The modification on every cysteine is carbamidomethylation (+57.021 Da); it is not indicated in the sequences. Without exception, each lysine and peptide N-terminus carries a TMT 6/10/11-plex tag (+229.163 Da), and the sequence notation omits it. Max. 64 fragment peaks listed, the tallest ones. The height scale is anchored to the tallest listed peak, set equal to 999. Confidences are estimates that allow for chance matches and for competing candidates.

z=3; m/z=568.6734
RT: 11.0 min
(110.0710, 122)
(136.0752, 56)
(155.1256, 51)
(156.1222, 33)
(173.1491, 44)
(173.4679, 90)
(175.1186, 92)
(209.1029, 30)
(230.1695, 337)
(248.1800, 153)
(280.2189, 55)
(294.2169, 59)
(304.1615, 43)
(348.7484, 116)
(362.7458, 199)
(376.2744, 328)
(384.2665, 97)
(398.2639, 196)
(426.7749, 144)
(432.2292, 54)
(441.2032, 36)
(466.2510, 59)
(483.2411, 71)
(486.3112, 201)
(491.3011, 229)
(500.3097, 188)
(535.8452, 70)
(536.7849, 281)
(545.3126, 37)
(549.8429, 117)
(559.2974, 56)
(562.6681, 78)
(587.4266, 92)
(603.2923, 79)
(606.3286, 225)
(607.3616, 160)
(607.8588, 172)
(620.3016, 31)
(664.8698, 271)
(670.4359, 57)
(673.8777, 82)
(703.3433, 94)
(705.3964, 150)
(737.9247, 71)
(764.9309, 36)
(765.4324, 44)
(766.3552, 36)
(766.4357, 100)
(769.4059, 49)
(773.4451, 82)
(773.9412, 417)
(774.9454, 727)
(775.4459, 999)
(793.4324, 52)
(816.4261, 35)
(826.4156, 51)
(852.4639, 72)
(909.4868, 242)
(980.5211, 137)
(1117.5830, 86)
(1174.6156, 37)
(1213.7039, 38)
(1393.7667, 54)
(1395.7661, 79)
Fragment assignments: y1 +K at 376.2744 | y2 +D at 491.3011 | y3 +N(deam) at 606.3286 | y4 +V at 705.3964 | y5 +F at 852.4639 | y6 +G at 909.4868 | y7 +A at 980.5211 | y8 +H at 1117.5830 | y8^2+ at 559.2974 | b1 +K at 587.4266 | b1^2+ at 294.2169 | b2^2+ +H at 362.7458 | b3^2+ +A at 398.2639 | b4^2+ +G at 426.7749 | b5^2+ +F at 500.3097 | b6^2+ +V at 549.8429 | b7 +N(deam) at 1213.7039 | b7^2+ at 607.3616 | b8^2+ +D at 664.8698 | p-H2O^3+ at 562.6681 | H immonium at 110.0710 | cleaved tag at 230.1695 | b7^2+ 13C at 607.8588
Proposed sequence: KHAGFVN(deam)DK, probability 99%
Modified residues: deamidation on N7
Formula: C69[13C]12H129N16[15N]3O20
Theoretical neutral mass: 1702.9975 Da
Bonds covered: 8 of 8
Species: Chaetomium thermophilum
Precursor neutral mass: 1702.998 Da
Residues the ladder does not order: none

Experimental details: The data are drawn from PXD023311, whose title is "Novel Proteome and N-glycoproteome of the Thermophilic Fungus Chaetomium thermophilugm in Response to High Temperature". The sample originates from Thermochaetoides thermophila. The sample: strain: CGMCC 3.17990; material: mycelium; medium: CCM medium; time: 3 days growth; temperature: 30, 50 and 55 °C mixed in one TMT set; fraction: 4. Enzymatic digestion was performed using trypsin. The instrument was Q Exactive Plus, and the fragmentation method was HCD.